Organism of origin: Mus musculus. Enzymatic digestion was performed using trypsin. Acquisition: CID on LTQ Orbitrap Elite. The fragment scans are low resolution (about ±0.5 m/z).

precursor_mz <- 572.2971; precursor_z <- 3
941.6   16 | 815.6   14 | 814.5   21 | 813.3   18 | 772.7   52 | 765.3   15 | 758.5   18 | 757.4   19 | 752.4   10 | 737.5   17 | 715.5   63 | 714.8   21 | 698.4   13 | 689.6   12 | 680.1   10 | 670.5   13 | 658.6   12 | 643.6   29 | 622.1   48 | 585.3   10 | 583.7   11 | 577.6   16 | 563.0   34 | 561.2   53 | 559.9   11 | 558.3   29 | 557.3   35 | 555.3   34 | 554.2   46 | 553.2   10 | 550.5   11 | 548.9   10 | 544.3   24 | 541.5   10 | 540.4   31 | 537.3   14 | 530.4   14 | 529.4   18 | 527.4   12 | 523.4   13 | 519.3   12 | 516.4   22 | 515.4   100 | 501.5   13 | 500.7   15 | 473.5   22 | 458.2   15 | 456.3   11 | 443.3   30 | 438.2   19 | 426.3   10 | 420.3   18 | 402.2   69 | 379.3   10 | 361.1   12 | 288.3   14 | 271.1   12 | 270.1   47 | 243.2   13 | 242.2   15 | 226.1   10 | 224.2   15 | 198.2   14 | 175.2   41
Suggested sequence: K(+43.01)DGEEIDKNQINIR [toss-up]; (+43.01)-KDGEEIDKNQINIR [long shot]
The site of the modification is ambiguous.
Organism: Mus musculus
Precursor neutral mass: 1713.869 Da
Peak labels (top candidate): 175.2 -> y1, 288.3 -> y2, 402.2 -> y3, 515.4 -> y4, 643.6 -> y5, 757.4 -> y6, 443.3 -> y7^2, 557.3 -> y9^2, 622.1 -> y10^2, 772.7 -> y13^2, 585.3 -> b5-NH3, 270.1 -> y2-H2O or b2-NH3, 714.8 -> b12^2 or y12^2, 516.4 -> y4+i